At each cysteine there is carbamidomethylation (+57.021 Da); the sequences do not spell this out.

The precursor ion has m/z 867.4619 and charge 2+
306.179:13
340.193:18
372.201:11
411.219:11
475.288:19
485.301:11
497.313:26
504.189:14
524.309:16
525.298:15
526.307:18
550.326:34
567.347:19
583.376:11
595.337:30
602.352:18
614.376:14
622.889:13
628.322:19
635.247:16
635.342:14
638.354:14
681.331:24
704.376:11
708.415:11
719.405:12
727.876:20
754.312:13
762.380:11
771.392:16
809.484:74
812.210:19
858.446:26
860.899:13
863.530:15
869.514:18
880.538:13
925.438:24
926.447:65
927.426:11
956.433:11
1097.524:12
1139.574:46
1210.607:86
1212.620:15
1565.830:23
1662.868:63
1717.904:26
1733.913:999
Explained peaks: 602.352 y5, 762.380 y6, 925.438 y7, 1139.574 y8, 1210.607 y9, 1565.830 y12, 1662.868 y13, 411.219 b4, 524.309 b5, 595.337 b6, 809.484 b7, 681.331 b11^2, 567.347 a6, 858.446 precursor-18^2, 1733.913 precursor
Proposed peptide: APELLAK(hib)YCDNLLK
Probability correct: 0.90
PTMs: hydroxyisobutyrylation on K7
Formula: C78H128N18O24S
Calculated monoisotopic mass: 1732.9070 Da
Precursor mass error: +1.3 ppm
Explained intensity: 72%
Source protein: Cullin-2 (Cul2, Q9D4H8)
Taxon: Mus musculus
Observed mass: 1732.909 Da
Residues the ladder does not order: E3-L4, D10-N11, L12-K14

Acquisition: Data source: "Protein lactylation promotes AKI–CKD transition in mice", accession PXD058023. The sample is from Mus musculus. Experimental condition: material: kidney. Proteolytic enzyme: trypsin. Recorded on timsTOF Pro. Processing: isotope clusters collapsed and converted to charge 1; other peaks left as measured.